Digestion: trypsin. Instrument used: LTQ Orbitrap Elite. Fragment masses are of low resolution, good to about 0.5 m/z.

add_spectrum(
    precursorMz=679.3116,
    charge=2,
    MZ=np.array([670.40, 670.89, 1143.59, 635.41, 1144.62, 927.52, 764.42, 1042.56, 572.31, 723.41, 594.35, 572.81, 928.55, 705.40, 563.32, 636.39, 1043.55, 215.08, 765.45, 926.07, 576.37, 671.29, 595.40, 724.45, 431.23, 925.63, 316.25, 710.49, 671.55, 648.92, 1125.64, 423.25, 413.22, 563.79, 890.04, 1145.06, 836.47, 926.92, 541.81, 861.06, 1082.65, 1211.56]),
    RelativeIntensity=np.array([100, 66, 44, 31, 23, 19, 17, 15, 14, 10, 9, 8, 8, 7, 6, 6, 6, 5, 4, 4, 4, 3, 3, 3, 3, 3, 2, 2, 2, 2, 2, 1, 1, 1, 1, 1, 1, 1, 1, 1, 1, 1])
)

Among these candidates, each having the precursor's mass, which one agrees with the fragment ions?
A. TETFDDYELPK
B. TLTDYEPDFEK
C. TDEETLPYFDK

Chosen: B (TLTDYEPDFEK). The b and y ions that match come to 5 for A, 14 for B and 3 for C.

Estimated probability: 99%
Labelled peaks: 670.40 -> parent-H2O^2+, 1143.59 -> y9, 635.41 -> y5, 1144.62 -> y9 isotope, 927.52 -> y7, 764.42 -> y6, 1042.56 -> y8, 572.31 -> y9^2+, 723.41 -> b6, 594.35 -> b5, 928.55 -> y7 isotope, 705.40 -> b6-H2O, 563.32 -> y9-H2O^2+, 636.39 -> y5 isotope, 1043.55 -> y8 isotope, 215.08 -> b2, 765.45 -> y6 isotope, 576.37 -> b5-H2O, 595.40 -> b5 isotope, 724.45 -> b6 isotope, 431.23 -> b4, 316.25 -> b3, 1082.65 -> b9, 1211.56 -> b10